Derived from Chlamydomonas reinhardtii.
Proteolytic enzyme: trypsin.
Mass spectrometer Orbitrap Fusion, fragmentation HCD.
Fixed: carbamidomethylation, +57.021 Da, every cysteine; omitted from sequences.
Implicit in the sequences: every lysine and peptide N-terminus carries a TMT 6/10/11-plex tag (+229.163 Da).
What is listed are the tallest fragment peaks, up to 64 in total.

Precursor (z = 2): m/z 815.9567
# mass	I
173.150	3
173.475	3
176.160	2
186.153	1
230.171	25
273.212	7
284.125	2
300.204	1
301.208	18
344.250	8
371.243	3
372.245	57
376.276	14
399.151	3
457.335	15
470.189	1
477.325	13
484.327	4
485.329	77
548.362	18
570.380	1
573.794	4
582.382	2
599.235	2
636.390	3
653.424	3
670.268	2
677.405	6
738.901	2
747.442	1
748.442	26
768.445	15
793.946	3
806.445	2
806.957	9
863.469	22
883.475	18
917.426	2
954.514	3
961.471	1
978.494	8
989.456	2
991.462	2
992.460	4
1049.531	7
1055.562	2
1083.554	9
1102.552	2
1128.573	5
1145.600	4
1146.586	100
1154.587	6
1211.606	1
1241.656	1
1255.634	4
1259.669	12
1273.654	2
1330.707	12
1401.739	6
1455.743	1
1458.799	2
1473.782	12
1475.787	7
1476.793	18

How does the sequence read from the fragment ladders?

Converting the precursor at m/z 815.9567 (2+) to neutral mass gives 1629.899 Da.

From the C-terminus, the y series, with water plus one proton (19.018) as its origin:
y1 376.276: +357.258 = K(+229.16)
y2 477.325: +101.049 = T
y3 548.362: +71.037 = A
y4 677.405: +129.043 = E
y5 748.442: +71.037 = A
y6 863.469: +115.027 = D
y7 978.494: +115.025 = D
y8 1049.531: +71.037 = A
y9 1146.586: +97.055 = P
y10 1259.669: +113.083 = L/I
y11 1330.707: +71.038 = A
Going from the last y ion to the whole peptide (MH+): 300.20 = A with the terminal +229.16

The b ladder begins at 1.007 (a proton) and is read from the N-terminus:
b1 301.208: +300.201 = A with the terminal +229.16
b2 372.245: +71.037 = A
b3 485.329: +113.084 = L/I
b4 582.382: +97.053 = P
b5 653.424: +71.042 = A
b6 768.445: +115.021 = D
b7 883.475: +115.030 = D
b8 954.514: +71.039 = A
b9 1083.554: +129.040 = E
b10 1154.587: +71.033 = A
b11 1255.634: +101.047 = T
End of the b ladder to MH+ - H2O: 357.26 = K(+229.16)

Assigned peptide AALPADDAEATK, theoretical mass 1629.898 Da. The masses do not tell L from I, so that choice is not read from the ladders.

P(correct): 99%
Fragment ions:
1146.59,y9
485.33,b3
372.25,b2
748.44,y5
230.17,tag ion
863.47,y6
301.21,b1
548.36,y3
883.48,b7
768.45,b6
457.34,a3
376.28,y1
477.33,y2
1259.67,y10
1330.71,y11
1083.55,b9
806.96,parent-H2O²⁺
344.25,a2
978.49,y7
1049.53,y8
273.21,a1
677.41,y4
1154.59,b10
1128.57,y9-H2O
1255.63,b11
573.79,y9²⁺
399.15,PADD internal
954.51,b8
653.42,b5
582.38,b4
599.24,PADDAE internal
284.13,PAD internal
1055.56,a9
470.19,PADDA internal
1241.66,y10-H2O
961.47,y7-NH3